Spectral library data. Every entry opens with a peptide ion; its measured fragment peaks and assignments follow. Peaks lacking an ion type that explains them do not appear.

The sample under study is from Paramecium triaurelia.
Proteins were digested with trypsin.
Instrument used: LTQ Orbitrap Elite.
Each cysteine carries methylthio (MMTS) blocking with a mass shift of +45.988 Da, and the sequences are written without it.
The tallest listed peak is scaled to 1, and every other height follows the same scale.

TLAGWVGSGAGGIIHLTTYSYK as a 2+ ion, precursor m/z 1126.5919
[
136.076:0.06 = imm Y
147.113:0.09 = y_1
159.092:0.16 = imm W
187.141:0.23 = a_2
215.139:0.26 = b_2
310.175:0.14 = y_2
315.148:0.24 = internal AGW
343.200:0.22 = b_4
397.205:0.27 = y_3
414.213:0.09 = internal AGWV
501.283:0.54 = a_5
511.267:0.28 = b_5-H2O
529.277:0.38 = b_5
560.272:0.14 = y_4
600.352:0.15 = a_6
610.336:0.23 = b_6-H2O
628.347:0.29 = b_6
661.320:0.15 = y_5
685.360:0.08 = b_7
762.367:0.28 = y_6
812.919:0.24 = y_16²⁺
862.456:0.33 = y_17²⁺
875.448:0.21 = y_7
900.459:0.06 = b_10
955.497:0.23 = y_18²⁺
984.006:0.43 = y_19²⁺
1012.511:0.37 = y_8
1019.524:0.59 = y_20²⁺
1108.576:0.08 = y_9-NH3
1117.585:0.31 = parent-H2O²⁺
1240.673:0.06 = b_14
1295.701:0.11 = y_11
1352.722:0.35 = y_12
1377.732:0.10 = b_15
1423.754:0.12 = y_13
1480.781:0.34 = y_14
1490.815:0.10 = b_16
1567.814:0.22 = y_15
1591.864:0.06 = b_17
1606.817:0.06 = y_16-H2O
1624.833:1.00 = y_16
1723.900:0.34 = y_17
]
Assignment confidence: 99%

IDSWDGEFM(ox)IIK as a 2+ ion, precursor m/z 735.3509
[
120.081:0.06 = imm F
147.113:0.21 = y_1
159.093:0.49 = imm W
201.124:0.32 = a_2
229.118:0.70 = b_2
242.184:0.03 = y_2-H2O
246.124:0.35 = internal SW-CO
260.197:0.13 = y_2
274.119:0.24 = internal SW
298.140:0.08 = b_3-H2O
302.115:0.08 = internal WD
316.149:0.31 = b_3
371.135:0.06 = internal DSW-H2O
373.279:0.09 = y_3
389.145:0.14 = internal DSW
484.219:0.07 = b_4-H2O
504.174:0.06 = internal DSWD
520.316:0.07 = y_4
603.385:0.05 = y_5-CH4SO
617.255:0.05 = b_5
667.388:0.17 = y_5
789.452:0.17 = y_7-CH4SO
853.450:0.54 = y_7
904.479:0.30 = y_8-CH4SO
968.476:1.00 = y_8
1154.557:0.23 = y_9
1177.593:0.17 = y_10-CH4SO
1241.589:0.36 = y_10
1292.620:0.13 = y_11-CH4SO
1356.614:0.29 = y_11
]
Assignment confidence: 99%

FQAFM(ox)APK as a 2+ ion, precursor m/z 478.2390
[
120.080:0.83 = imm F
147.111:0.02 = y_1
226.155:0.03 = y_2-H2O
244.165:0.24 = y_2
248.139:0.04 = a_2
259.107:0.15 = b_2-NH3
276.134:0.32 = b_2
305.156:0.02 = y_5²⁺
315.202:0.13 = y_3
330.144:0.02 = b_3-NH3
347.171:0.05 = b_3
366.147:0.10 = internal AFM(ox)
398.240:0.02 = y_4-CH4SO
404.708:0.03 = y_7²⁺
437.183:0.05 = internal AFM(ox)A
446.240:0.02 = parent-CH4SO²⁺
462.238:0.08 = y_4
469.726:0.02 = parent-NH3²⁺
545.307:0.06 = y_5-CH4SO
609.306:0.20 = y_5
616.345:0.41 = y_6-CH4SO
680.343:1.00 = y_6
744.404:0.05 = y_7-CH4SO
791.376:0.25 = y_7-NH3
808.402:0.14 = y_7
]
Assignment confidence: 99%

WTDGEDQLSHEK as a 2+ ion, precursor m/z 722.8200
[
110.071:0.03 = imm H
147.113:0.07 = y_1
159.092:1.00 = imm W
225.098:0.02 = internal SH
258.144:0.07 = y_2-H2O
260.139:0.29 = a_2
267.109:0.03 = internal HE
274.102:0.02 = internal TDG
276.155:0.12 = y_2
288.134:0.31 = b_2
302.097:0.04 = internal DGE
403.159:0.06 = b_3
413.214:0.17 = y_3
500.244:0.31 = y_4
521.746:0.03 = y_9²⁺
579.258:0.07 = y_10²⁺
613.330:0.14 = y_5
620.772:0.03 = y_11-H2O²⁺
629.780:0.10 = y_11²⁺
714.309:0.31 = parent-NH3²⁺
741.391:0.14 = y_6
856.416:0.24 = y_7
985.455:0.08 = y_8
1024.463:0.02 = y_9-H2O
1042.478:0.36 = y_9
1139.490:0.09 = y_10-H2O
1151.466:0.03 = b_10-H2O
1157.505:0.93 = y_10
1169.486:0.03 = b_10
1240.543:0.06 = y_11-H2O
1258.554:0.55 = y_11
1281.506:0.02 = b_11-NH3
]
Assignment confidence: 99%

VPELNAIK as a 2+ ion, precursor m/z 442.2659
[
130.086:0.09 = y_1-NH3
169.133:0.16 = a_2
197.129:0.13 = b_2
199.108:0.11 = internal PE-CO
227.103:0.18 = internal PE
260.197:0.04 = y_2
299.171:0.06 = internal LNA
326.170:0.03 = b_3
331.234:0.04 = y_3
340.187:0.09 = internal PEL
357.179:0.02 = internal ELN
392.731:1.00 = y_7²⁺
428.216:0.07 = internal ELNA
445.277:0.07 = y_4
454.229:0.05 = internal PELN
525.267:0.26 = internal PELNA
558.361:0.31 = y_5
624.336:0.05 = b_6
638.350:0.10 = internal PELNAI
669.392:0.04 = y_6-H2O
687.403:0.57 = y_6
784.456:0.71 = y_7
]
Assignment confidence: 99%

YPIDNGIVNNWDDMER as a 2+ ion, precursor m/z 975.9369
[
136.077:0.18 = imm Y
175.119:0.16 = y_1
183.148:0.16 = internal PI-CO
211.143:0.09 = internal PI
233.125:0.37 = a_2
261.120:0.65 = b_2
304.157:0.07 = y_2
435.204:0.25 = y_3
440.212:0.08 = internal PIDN
489.238:0.33 = b_4
497.235:0.10 = internal PIDNG
550.230:0.24 = y_4
586.251:0.06 = b_5-NH3
603.283:0.15 = b_5
610.320:0.12 = internal PIDNGI
643.273:0.17 = b_6-NH3
660.297:0.13 = b_6
665.256:0.15 = y_5
745.390:0.20 = a_7
756.357:0.11 = b_7-NH3
773.384:0.18 = b_7
851.337:0.19 = y_6
872.452:0.13 = b_8
885.898:0.12 = y_15-NH3²⁺
894.399:0.42 = y_15²⁺
966.940:0.42 = parent-H2O²⁺
1079.420:0.72 = y_8
1161.467:0.06 = y_9-NH3
1178.489:1.00 = y_9
1291.571:0.19 = y_10
1348.597:0.40 = y_11
1462.637:0.35 = y_12
1560.651:0.07 = y_13-NH3
1577.663:0.57 = y_13
1690.747:0.20 = y_14
]
Assignment confidence: 99%